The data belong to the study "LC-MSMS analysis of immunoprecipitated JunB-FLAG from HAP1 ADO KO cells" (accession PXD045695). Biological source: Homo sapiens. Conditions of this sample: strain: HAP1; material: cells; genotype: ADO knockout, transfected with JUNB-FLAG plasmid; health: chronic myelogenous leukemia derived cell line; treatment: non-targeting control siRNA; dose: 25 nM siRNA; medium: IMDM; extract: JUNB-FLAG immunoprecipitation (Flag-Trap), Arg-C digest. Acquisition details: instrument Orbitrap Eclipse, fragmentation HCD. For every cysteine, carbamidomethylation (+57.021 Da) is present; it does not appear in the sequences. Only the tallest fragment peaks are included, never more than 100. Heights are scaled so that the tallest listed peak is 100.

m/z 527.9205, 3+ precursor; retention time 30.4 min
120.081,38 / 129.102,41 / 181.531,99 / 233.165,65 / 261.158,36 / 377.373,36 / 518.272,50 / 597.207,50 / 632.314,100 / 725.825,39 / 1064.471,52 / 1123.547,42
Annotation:
m/z 518.272: y4
m/z 632.314: y5 +N
m/z 261.158: b2 +FI
m/z 1064.471: b10
m/z 233.165: a2
m/z 120.081: immonium F
Rank 1: FIASVTDSENTNQR, low
Neutral mass: 1580.740 Da